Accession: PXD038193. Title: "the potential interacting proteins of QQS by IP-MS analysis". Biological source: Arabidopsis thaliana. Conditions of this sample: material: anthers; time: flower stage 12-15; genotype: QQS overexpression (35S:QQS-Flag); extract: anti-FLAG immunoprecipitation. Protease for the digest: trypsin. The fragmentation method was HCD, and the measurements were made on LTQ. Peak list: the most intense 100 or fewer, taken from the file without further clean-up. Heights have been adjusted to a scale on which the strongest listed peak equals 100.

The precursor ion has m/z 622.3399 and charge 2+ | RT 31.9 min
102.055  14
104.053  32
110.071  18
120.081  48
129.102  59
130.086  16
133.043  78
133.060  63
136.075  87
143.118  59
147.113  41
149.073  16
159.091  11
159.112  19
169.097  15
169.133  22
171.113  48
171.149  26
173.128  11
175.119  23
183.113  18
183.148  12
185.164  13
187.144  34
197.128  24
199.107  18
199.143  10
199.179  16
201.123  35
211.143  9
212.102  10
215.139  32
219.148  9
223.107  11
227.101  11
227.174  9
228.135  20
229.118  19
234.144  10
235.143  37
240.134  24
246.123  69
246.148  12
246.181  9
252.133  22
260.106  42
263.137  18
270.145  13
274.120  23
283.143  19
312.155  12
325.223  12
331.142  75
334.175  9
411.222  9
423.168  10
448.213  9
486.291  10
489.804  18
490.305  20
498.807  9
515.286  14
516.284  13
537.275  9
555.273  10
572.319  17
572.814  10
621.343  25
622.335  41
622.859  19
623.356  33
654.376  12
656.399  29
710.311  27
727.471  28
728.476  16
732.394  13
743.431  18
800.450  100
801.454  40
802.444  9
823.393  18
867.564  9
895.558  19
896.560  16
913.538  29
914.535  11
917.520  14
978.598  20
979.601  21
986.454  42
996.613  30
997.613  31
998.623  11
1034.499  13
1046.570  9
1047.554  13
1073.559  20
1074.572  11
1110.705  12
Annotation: 147.113 is y(1) +K; 246.181 is y(2) +V; 656.399 is y(6); 743.431 is y(7) +S; 800.450 is y(8) +G; 913.538 is y(9) +I; 1073.559 is y(10) +C[Carbamidomethyl]; 171.113 is b(2) +AV; 331.142 is b(3) +C[Carbamidomethyl]; 129.102 is y(1)-H2O; 130.086 is y(1)-NH3; 143.118 is a(2); 622.335 is parent++; 312.155 is PVD internal; 411.222 is PVDV internal; 133.043 is imm C(cam); 801.454 is y(8) 13C; 914.535 is y(9) 13C; 1074.572 is y(10) 13C
Best candidate: AVC[Carbamidomethyl]IGSPVDVVK
Confidence: high
PTMs: carbamidomethylation on C3; Elemental formula: C54H94N14O17S; Calculated mass: 1242.6642 Da; Mass error: +0.8 ppm; Matched intensity: 30%; Bonds covered: 7 of 11; Neutral mass: 1242.665 Da; Peptide ends: one end was not made by the enzyme